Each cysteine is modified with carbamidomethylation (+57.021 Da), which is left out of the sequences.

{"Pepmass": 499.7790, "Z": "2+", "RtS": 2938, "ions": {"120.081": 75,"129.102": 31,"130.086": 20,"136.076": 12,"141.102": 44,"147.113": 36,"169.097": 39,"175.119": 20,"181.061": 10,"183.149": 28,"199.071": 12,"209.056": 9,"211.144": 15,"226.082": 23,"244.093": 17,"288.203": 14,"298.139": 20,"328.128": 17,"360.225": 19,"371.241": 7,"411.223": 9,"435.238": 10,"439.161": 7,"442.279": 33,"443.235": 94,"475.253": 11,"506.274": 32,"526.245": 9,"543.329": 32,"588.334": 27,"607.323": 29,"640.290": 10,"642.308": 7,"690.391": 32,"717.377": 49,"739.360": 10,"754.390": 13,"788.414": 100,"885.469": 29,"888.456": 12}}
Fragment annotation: 129.102: y1-H2O; 130.086: y1-NH3; 141.102: int. PA-CO; 147.113: y1; 169.097: int. PA; 183.149: a2; 211.144: b2; 298.139: int. PAE; 360.225: y3; 411.223: b4; 443.235: y8²⁺; 475.253: y4; 588.334: y5; 640.290: int. PAELDN; 717.377: y6; 788.414: y7; 885.469: y8
Best candidate: LPAELDNVK
Confidence: firm
Modified residues: none
Molecular formula: C44H75N11O15
Calculated monoisotopic mass: 997.5444 Da
Precursor mass error: -1.0 ppm
Matched intensity: 57%
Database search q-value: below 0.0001
Protein's organism: Cupriavidus metallidurans
Order not fixed by the main ion series: N7-V8
Likely co-fragmented peptide: ENFTAM[+15.9949]LR, charge 2, m/z 499.24; its peaks: 175.119: y1; 244.093: b2; 288.203: y2; 435.238: y3; 506.274: y4; 607.323: y5; 754.390: y6

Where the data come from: Species: Cupriavidus metallidurans CH34. The sample: medium: Tris-buffered mineral salt medium with sodium gluconate. Proteolytic enzyme: trypsin. Instrument: Orbitrap Exploris 480 (fragmentation by HCD).